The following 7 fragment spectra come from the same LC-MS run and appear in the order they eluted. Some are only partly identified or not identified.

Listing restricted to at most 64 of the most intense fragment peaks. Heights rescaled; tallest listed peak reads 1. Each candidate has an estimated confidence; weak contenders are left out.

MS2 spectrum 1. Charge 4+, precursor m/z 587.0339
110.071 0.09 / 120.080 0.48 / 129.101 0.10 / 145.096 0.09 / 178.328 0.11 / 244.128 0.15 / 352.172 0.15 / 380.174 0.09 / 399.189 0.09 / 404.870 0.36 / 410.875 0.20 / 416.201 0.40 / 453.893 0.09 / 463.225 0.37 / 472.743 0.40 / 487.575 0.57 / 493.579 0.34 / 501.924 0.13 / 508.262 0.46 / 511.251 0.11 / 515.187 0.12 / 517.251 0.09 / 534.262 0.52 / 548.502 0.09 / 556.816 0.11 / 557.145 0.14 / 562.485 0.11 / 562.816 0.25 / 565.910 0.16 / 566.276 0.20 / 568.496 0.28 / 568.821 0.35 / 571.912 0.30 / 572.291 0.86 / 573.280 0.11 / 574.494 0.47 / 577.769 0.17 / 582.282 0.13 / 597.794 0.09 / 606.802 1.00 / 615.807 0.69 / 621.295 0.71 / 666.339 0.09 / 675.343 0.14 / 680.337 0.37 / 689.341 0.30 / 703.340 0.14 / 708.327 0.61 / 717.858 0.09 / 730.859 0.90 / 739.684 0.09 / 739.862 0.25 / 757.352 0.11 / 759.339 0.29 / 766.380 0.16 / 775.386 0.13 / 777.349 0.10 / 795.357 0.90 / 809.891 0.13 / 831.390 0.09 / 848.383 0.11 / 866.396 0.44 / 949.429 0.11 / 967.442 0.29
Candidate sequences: {"RGTGGHHQLAQSFTASSSANSSR via the M+1 peak": "confident"}
Share of listed intensity explained: 69%; Order not shown by the fragments: R1-H6, N20-R23
Peak assignments: 110.071 is immonium H, 120.080 is immonium F, 352.172 is b7²⁺, 410.875 is b12³⁺, 416.201 is b8²⁺, 463.225 is y4, 472.743 is b9²⁺, 493.579 is b14³⁺, 508.262 is b10²⁺, 534.262 is y5, 566.276 is b6, 572.291 is b11²⁺, 582.282 is p-H2O⁴⁺, 606.802 is b12-H2O²⁺, 615.807 is b12²⁺, 621.295 is y6, 675.343 is a7, 680.337 is b13-H2O²⁺, 689.341 is b13²⁺, 703.340 is b7, 708.327 is y7, 730.859 is b14-H2O²⁺, 739.862 is b14²⁺, 766.380 is b15-H2O²⁺, 775.386 is b15²⁺, 777.349 is y8-H2O, 795.357 is y8, 809.891 is b16-H2O²⁺, 831.390 is b8, 848.383 is y9-H2O, 866.396 is y9, 949.429 is y10-H2O, 967.442 is y10

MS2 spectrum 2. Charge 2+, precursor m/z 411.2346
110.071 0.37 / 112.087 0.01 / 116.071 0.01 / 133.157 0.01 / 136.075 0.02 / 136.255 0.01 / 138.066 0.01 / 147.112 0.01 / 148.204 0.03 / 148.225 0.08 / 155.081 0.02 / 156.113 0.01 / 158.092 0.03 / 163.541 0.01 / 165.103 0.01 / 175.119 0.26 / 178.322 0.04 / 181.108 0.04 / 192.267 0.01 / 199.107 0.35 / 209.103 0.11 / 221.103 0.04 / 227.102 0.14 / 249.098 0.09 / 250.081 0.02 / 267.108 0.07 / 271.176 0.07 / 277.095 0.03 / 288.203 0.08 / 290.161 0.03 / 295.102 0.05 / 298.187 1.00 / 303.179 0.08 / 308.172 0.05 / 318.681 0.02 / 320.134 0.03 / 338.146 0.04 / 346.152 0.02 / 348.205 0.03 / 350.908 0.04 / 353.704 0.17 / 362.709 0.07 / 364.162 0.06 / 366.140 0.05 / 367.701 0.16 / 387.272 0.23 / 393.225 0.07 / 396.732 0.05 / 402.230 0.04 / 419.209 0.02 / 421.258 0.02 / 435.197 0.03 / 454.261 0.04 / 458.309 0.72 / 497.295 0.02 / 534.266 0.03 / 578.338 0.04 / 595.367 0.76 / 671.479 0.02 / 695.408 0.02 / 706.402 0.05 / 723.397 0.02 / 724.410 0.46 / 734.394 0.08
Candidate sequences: {"PEHAVIR": "confident"}
Share of listed intensity explained: 82%; Order not shown by the fragments: none
Peak assignments: 110.071 is immonium H, 112.087 is immonium R-NH3, 158.092 is y1-NH3, 175.119 is y1, 181.108 is internal HA-CO, 199.107 is a2, 209.103 is internal HA, 227.102 is b2, 249.098 is internal EH-H2O, 267.108 is internal EH, 271.176 is y2-NH3, 288.203 is y2, 298.187 is y5²⁺, 308.172 is internal HAV, 320.134 is internal EHA-H2O, 338.146 is internal EHA, 346.152 is b3-H2O, 353.704 is y6-H2O²⁺, 362.709 is y6²⁺, 364.162 is b3, 387.272 is y3, 402.230 is p-H2O²⁺, 421.258 is internal HAVI, 435.197 is b4, 458.309 is y4, 534.266 is b5, 578.338 is y5-NH3, 595.367 is y5, 706.402 is y6-H2O, 724.410 is y6

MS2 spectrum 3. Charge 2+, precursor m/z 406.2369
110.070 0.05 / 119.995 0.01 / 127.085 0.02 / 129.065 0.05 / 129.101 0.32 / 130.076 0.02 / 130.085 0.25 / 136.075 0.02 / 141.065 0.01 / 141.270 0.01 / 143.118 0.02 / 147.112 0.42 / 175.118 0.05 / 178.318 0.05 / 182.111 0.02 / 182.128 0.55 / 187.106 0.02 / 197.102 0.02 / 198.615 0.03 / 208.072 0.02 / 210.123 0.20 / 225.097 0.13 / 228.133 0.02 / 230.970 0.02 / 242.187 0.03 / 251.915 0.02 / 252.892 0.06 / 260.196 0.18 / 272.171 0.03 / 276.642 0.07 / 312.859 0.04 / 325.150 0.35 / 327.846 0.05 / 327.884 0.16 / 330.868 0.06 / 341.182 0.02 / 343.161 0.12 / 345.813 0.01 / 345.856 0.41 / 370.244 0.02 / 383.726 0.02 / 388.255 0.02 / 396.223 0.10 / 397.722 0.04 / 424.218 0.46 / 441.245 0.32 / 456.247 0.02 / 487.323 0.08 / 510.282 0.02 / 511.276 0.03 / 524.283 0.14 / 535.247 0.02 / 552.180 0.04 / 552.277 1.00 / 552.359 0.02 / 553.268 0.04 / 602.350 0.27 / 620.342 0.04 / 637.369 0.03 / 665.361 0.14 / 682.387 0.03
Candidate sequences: {"QVD[-18.0106]VQIK": "tentative"}
Peak assignments: 129.101 is y1-H2O, 130.085 is y1-NH3, 147.112 is y1, 210.123 is b2-H2O, 228.133 is b2, 242.187 is y2-H2O, 260.196 is y2, 325.150 is b3, 370.244 is y3-H2O, 388.255 is y3, 396.223 is a4, 397.722 is p-NH3²⁺, 424.218 is b4, 487.323 is y4, 524.283 is a5, 535.247 is b5-NH3, 552.277 is b5, 637.369 is a6, 665.361 is b6

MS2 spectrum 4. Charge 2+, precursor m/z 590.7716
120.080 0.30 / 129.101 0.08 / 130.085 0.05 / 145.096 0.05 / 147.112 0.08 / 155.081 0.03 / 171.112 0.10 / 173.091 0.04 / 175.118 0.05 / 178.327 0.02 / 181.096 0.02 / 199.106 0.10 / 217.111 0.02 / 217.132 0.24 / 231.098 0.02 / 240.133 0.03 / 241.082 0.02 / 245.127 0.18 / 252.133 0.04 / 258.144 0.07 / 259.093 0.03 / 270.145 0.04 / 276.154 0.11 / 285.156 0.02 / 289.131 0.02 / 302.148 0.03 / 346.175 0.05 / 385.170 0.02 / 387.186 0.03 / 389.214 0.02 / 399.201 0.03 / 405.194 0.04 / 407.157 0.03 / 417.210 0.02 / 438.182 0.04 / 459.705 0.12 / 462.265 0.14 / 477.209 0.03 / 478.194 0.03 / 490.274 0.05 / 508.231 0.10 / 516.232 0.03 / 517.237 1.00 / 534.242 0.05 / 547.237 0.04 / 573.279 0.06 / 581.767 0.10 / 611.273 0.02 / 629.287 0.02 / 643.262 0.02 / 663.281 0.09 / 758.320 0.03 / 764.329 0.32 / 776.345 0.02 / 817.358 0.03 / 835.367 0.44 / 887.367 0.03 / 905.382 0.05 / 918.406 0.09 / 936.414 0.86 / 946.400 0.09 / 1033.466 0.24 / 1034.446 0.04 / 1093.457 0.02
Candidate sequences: {"FPTATEEEEK": "confident"}
Share of listed intensity explained: 86%; Order not shown by the fragments: none
Peak assignments: 120.080 is immonium F, 129.101 is y1-H2O, 130.085 is y1-NH3, 145.096 is internal TA-CO, 147.112 is y1, 155.081 is internal TA-H2O, 171.112 is internal PT-CO, 173.091 is internal TA, 181.096 is internal PT-H2O, 199.106 is internal PT, 217.132 is a2, 231.098 is internal TE, 241.082 is internal EE-H2O, 245.127 is b2, 252.133 is internal PTA-H2O, 258.144 is y2-H2O, 259.093 is internal EE, 270.145 is internal PTA, 276.154 is y2, 346.175 is b3, 387.186 is y3-H2O, 389.214 is a4, 399.201 is b4-H2O, 405.194 is y3, 417.210 is b4, 459.705 is y8-H2O²⁺, 508.231 is y9-H2O²⁺, 516.232 is y4-H2O, 517.237 is y9²⁺, 534.242 is y4, 581.767 is p-H2O²⁺, 629.287 is b6-H2O, 663.281 is y5, 764.329 is y6, 776.345 is b7, 817.358 is y7-H2O, 835.367 is y7, 887.367 is b8-H2O, 905.382 is b8, 918.406 is y8-H2O, 936.414 is y8, 1033.466 is y9

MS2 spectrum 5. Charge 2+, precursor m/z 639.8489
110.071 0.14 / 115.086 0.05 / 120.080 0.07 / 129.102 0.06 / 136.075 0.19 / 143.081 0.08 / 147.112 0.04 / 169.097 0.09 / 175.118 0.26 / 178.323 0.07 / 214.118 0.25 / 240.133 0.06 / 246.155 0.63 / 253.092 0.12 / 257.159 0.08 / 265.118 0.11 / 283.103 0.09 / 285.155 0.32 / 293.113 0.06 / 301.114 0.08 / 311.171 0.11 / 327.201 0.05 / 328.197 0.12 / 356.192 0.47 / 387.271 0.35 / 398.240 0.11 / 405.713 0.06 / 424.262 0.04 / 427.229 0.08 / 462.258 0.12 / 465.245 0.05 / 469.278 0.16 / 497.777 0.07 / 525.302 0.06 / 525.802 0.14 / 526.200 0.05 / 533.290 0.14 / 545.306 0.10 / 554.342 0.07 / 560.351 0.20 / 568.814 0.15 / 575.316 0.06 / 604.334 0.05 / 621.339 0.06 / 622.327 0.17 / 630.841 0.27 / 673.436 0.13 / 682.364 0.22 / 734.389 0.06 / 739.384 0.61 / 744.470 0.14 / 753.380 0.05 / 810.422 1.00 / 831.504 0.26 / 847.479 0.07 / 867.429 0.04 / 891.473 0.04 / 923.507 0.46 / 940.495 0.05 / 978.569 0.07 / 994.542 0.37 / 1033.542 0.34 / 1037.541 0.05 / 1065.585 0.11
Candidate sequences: {"AAAAAIAGHLADAR": "confident"}
Share of listed intensity explained: 67%; Order not shown by the fragments: A11-D12
Peak assignments: 110.071 is immonium H, 115.086 is a2, 143.081 is b2, 175.118 is y1, 214.118 is b3, 246.155 is y2, 257.159 is a4, 285.155 is b4, 327.201 is internal AAAI, 328.197 is a5, 356.192 is b5, 405.713 is y8²⁺, 462.258 is y9²⁺, 469.278 is b6, 497.777 is y10²⁺, 533.290 is y11²⁺, 545.306 is y5, 568.814 is y12²⁺, 604.334 is y13²⁺, 630.841 is p-H2O²⁺, 682.364 is y6, 734.389 is b9, 739.384 is y7, 810.422 is y8, 847.479 is b10, 923.507 is y9, 994.542 is y10, 1033.542 is b12, 1065.585 is y11

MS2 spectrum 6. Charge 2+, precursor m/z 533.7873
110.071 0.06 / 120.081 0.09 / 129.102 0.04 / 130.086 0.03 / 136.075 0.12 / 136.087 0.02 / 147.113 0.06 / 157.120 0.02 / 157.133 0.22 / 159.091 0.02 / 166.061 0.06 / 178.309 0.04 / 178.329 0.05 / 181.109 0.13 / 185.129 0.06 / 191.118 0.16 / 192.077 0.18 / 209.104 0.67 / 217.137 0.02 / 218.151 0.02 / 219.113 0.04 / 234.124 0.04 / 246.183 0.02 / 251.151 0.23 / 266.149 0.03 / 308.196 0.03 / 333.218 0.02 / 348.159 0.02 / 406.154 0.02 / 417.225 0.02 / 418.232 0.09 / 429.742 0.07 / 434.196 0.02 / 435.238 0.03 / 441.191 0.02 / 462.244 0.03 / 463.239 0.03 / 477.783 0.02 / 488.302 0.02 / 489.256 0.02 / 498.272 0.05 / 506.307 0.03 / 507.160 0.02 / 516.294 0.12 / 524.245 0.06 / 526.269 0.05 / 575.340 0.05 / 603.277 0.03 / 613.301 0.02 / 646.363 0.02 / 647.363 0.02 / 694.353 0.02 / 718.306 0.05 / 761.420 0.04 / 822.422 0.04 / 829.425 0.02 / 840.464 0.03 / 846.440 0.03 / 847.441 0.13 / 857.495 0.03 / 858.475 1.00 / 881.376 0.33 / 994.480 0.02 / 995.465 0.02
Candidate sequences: {"AHPWLESVK": "confident"}
Share of listed intensity explained: 47%; Order not shown by the fragments: L5-E6
Peak assignments: 110.071 is immonium H, 129.102 is y1-H2O, 130.086 is y1-NH3, 147.113 is y1, 159.091 is immonium W, 181.109 is a2, 209.104 is b2, 246.183 is y2, 333.218 is y3, 429.742 is y7²⁺, 489.256 is y8-H2O²⁺, 498.272 is y8²⁺, 526.269 is internal PWLE, 575.340 is y5, 613.301 is internal PWLES, 761.420 is y6, 840.464 is y7-H2O, 858.475 is y7

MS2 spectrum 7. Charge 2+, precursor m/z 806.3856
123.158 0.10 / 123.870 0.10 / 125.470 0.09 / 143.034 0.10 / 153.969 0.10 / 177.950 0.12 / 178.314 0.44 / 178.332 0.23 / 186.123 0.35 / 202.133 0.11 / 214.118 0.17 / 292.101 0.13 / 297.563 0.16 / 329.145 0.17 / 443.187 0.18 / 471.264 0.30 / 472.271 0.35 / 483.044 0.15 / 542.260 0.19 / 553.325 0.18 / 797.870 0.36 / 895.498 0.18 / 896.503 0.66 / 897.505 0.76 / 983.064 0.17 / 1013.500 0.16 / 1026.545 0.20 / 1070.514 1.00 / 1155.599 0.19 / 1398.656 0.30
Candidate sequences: {"NVDNVGSNQMHQIR": "fairly confident"}
Share of listed intensity explained: 40%; Order not shown by the fragments: N1-V2, S7-M10, H11-R14
Peak assignments: 186.123 is a2, 214.118 is b2, 329.145 is b3, 443.187 is b4, 542.260 is b5, 553.325 is y4, 797.870 is p-NH3²⁺, 1013.500 is y8, 1070.514 is y9, 1398.656 is y12

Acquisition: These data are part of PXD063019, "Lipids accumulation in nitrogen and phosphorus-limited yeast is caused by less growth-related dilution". The study's record names Yarrowia lipolytica and Rhodotorula toruloides. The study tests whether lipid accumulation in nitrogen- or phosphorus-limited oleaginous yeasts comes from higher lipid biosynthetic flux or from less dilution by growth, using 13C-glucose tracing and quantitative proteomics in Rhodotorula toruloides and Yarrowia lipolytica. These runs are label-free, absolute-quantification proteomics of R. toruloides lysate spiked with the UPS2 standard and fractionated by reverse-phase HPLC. The sample: strain: IFO0880; material: cells; method: label-free data-dependent acquisition, Orbitrap Fusion Lumos. Proteolysis: trypsin. Tandem mass spectra were obtained by HCD.